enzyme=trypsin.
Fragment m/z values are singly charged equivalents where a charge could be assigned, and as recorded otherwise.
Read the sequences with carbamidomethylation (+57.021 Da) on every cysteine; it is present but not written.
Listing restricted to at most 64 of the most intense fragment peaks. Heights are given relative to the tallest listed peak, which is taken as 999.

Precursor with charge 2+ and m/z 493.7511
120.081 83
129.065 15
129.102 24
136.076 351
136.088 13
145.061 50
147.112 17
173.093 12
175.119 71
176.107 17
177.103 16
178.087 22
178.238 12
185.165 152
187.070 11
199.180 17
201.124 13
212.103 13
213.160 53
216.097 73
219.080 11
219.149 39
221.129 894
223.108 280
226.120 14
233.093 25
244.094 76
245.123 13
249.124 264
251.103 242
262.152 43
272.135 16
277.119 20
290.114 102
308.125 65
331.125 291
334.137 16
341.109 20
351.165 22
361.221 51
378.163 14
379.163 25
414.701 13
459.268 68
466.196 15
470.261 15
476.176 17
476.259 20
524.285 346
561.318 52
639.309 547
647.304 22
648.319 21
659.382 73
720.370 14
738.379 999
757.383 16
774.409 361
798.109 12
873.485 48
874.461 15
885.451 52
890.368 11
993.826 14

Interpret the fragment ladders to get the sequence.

Neutral mass 985.488 Da (precursor m/z 493.7511, 2+).

y series, reading in from the C-terminus, initial value water plus a proton (19.018):
y1 175.119: +156.101 = R
y2 262.152: +87.033 = S
y3 361.221: +99.069 = V
y4 524.285: +163.064 = Y
y5 639.309: +115.024 = D
y6 738.379: +99.070 = V
y7 885.451: +147.072 = F
Last y -> MH+ (whole peptide): 101.04 = T

The matched peptide is TFVDYVSR, calculated mass 985.487 Da.

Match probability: 0.99
Fragment assignments:
y(6)	738.379
a(2)	221.129
y(5)	639.309
Imm-Y	136.076
y(4)	524.285
b(2)	249.124
Imm-F	120.081
y(1)	175.119
y(7)	885.451
y(3)	361.221
y(2)	262.152
y(6)-H2O	720.370
y(2)-NH3	245.123